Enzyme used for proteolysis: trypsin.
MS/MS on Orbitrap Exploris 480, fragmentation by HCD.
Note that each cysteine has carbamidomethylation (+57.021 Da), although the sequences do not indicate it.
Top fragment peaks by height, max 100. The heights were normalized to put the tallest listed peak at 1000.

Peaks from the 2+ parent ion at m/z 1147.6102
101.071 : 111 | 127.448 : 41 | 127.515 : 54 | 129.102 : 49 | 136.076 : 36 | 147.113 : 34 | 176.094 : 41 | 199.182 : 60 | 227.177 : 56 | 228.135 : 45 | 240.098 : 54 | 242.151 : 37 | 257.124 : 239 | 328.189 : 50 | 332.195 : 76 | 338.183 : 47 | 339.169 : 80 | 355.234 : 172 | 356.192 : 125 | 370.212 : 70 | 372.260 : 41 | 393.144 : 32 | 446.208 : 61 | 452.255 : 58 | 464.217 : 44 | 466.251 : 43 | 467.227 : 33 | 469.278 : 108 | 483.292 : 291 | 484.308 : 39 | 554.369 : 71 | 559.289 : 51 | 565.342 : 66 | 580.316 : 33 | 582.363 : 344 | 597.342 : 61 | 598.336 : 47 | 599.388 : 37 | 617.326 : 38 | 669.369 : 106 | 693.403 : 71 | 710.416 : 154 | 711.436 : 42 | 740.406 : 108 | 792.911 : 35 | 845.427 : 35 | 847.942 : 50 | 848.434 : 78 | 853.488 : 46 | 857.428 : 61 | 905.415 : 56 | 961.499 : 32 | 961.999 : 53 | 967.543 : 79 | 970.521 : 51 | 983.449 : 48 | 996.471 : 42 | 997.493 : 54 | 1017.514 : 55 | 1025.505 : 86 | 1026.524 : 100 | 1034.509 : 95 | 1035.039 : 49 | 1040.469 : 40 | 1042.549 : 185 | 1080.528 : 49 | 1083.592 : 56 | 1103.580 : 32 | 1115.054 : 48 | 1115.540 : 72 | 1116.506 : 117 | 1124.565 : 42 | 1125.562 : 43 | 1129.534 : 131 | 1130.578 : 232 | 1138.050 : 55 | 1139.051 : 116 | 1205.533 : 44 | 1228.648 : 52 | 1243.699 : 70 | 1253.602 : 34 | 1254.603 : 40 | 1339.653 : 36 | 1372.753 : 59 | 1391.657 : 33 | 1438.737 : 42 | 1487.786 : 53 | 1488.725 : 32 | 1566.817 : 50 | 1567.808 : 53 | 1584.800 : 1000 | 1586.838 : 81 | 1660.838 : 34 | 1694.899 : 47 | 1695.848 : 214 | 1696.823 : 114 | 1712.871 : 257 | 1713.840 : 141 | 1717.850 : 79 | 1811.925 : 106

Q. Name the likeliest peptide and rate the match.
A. IIQQVQPDEIYNLAAQSHVK - 0.99

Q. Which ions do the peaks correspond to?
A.
147.113 y1
598.336 y5
669.369 y6
740.406 y7
853.488 y8
967.543 y9
1130.578 y10
1243.699 y11
1584.800 y14
792.911 y14++
1712.871 y15
1811.925 y16
1034.509 y18++
227.177 b2
355.234 b3
483.292 b4
582.363 b5
710.416 b6
129.102 y1-H2O
452.255 y4-H2O
580.316 y5-H2O
1566.817 y14-H2O
1695.848 y15-NH3
847.942 y15-H2O++
848.434 y15-NH3++
961.499 y17-H2O++
961.999 y17-NH3++
1025.505 y18-H2O++
565.342 b5-NH3
693.403 b6-NH3
199.182 a2
554.369 a5
228.135 int QV
242.151 int IQ
257.124 int QQ
356.192 int QQV
370.212 int IQQ
469.278 int IQQV
101.071 immonium Q
136.076 immonium Y
1567.808 y14-H2O 13C

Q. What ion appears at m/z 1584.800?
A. Peak at m/z 1584.800, assigned y14: the last 14 residues (PDEIYNLAAQSHVK), charge 1+.

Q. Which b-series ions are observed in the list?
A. b2, b3, b4, b5 and b6.

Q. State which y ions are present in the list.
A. y1, y5, y6, y7, y8, y9, y10, y11, y14, y15, y16 and y18.

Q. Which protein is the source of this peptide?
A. GDP-mannose 4,6-dehydratase (gmd, Q8A8E3, Bacteroides thetaiotaomicron), residues 77 to 96 (not unique: other genes encoding it, 5).